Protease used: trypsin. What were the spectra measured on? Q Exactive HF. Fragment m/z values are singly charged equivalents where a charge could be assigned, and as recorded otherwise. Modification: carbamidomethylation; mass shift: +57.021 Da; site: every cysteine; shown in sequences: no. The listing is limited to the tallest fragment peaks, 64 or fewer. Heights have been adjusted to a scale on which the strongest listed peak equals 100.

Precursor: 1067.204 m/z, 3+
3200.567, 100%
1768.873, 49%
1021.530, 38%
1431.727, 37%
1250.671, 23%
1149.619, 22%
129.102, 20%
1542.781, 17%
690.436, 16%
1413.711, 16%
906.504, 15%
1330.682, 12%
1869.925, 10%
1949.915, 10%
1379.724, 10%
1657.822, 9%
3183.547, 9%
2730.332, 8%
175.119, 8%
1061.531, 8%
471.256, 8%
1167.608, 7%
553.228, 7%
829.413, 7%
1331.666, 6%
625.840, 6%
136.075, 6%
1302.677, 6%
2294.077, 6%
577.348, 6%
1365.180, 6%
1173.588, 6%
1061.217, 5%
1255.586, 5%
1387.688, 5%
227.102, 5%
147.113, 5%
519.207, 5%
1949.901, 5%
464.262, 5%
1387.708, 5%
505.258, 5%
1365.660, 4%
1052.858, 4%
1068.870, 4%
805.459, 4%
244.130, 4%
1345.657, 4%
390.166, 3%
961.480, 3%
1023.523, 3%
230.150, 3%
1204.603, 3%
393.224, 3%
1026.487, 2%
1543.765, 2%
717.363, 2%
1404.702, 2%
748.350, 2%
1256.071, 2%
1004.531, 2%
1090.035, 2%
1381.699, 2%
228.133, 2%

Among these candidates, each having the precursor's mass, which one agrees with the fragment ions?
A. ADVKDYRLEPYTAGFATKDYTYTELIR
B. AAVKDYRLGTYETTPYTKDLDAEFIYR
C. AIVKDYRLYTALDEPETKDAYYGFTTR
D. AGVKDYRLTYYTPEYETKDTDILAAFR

Answer: D, AGVKDYRLTYYTPEYETKDTDILAAFR.

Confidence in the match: 99%
Peaks accounted for: 136.075 = immonium Y, 175.119 = y1, 227.102 = int. PE, 228.133 = b3, 230.150 = int. TK, 244.130 = int. KD, 390.166 = int. PEY, 393.224 = y3, 464.262 = y4, 471.256 = b5, 519.207 = int. PEYE, 577.348 = y5, 625.840 = y11^2, 690.436 = y6, 748.350 = int. PEYETK, 805.459 = y7, 829.413 = b14^2, 906.504 = y8, 1021.530 = y9, 1061.531 = prec-17^3, 1090.035 = b18^2, 1149.619 = y10, 1167.608 = b10, 1250.671 = y11, 1255.586 = b21^2, 1302.677 = a11, 1330.682 = b11, 1365.180 = y22^2, 1379.724 = y12, 1413.711 = b12-18, 1431.727 = b12, 1542.781 = y13, 1657.822 = b14, 1768.873 = y15, 1869.925 = y16, 1949.915 = b16, 2294.077 = b19